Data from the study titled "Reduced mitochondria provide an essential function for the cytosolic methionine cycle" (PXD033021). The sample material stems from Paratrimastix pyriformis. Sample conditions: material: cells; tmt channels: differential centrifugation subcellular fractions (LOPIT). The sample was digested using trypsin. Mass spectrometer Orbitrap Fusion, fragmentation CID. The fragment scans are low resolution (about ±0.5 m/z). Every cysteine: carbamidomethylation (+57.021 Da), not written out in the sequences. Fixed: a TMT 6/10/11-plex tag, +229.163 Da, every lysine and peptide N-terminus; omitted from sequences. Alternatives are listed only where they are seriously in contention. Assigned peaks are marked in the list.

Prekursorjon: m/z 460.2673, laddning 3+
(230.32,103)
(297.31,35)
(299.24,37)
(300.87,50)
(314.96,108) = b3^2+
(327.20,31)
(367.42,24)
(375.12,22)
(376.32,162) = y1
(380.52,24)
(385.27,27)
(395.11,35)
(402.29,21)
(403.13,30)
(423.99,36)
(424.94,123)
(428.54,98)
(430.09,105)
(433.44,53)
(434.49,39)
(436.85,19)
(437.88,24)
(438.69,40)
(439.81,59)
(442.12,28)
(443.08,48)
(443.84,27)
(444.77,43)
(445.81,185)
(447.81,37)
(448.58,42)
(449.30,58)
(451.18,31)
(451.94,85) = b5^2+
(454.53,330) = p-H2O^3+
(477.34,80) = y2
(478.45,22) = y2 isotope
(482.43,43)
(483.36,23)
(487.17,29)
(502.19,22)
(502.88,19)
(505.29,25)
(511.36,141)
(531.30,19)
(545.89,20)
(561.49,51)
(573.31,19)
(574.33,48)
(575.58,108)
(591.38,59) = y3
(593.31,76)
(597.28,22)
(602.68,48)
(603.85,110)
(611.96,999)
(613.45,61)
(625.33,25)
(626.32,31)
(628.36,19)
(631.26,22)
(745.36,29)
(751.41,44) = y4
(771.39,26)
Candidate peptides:
1) RIECNTK - 0.95
PTMs: only the fixed ones
Precursor mass error: -0.2 ppm
Backbone bonds with an ion: 4 of 6
Protein's organism: Paratrimastix pyriformis
Measured neutral mass: 1377.780 Da